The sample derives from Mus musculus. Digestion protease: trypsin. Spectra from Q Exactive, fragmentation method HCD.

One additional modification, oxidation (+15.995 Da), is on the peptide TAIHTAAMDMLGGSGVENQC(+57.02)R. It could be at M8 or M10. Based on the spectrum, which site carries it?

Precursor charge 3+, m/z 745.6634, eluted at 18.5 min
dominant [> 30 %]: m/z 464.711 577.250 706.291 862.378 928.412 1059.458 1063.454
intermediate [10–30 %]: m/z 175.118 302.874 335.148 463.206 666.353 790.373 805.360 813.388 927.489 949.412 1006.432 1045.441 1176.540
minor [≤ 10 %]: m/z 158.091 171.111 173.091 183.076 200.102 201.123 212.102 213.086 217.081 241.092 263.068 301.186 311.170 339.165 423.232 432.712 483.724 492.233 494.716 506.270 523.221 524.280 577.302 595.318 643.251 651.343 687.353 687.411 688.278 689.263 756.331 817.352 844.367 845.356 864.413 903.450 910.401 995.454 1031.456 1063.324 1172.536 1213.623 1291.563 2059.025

The answer is M8, corresponding to TAIHTAAM(+15.99)DMLGGSGVENQC(+57.02)R. The assignment to M8 agrees with b9++ at 464.711, b8 at 813.388 and b9 at 928.412, while the assignment to M10 does not.

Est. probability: 90%
Fragment annotation: 158.091 = y1-NH3; 171.111 = int(LG); 173.091 = b2; 175.118 = y1; 263.068 = int(M(+15.99)D); 335.148 = y2; 423.232 = b4; 463.206 = y3; 464.711 = b9++; 494.716 = y9-H2O++; 506.270 = b5-H2O; 523.221 = y10-H2O++; 524.280 = b5; 577.250 = y4; 577.302 = b6-H2O; 595.318 = b6; 666.353 = b7; 688.278 = y5-H2O; 689.263 = y5-NH3; 706.291 = y5; 805.360 = y6; 813.388 = b8; 844.367 = y7-H2O; 845.356 = y7-NH3; 862.378 = y7; 864.413 = b9-CH4SO; 910.401 = b9-H2O; 928.412 = b9; 949.412 = y8; 995.454 = b10-CH4SO; 1006.432 = y9; 1031.456 = a10; 1045.441 = y10-H2O; 1059.458 = b10; 1063.454 = y10; 1172.536 = b11; 1176.540 = y11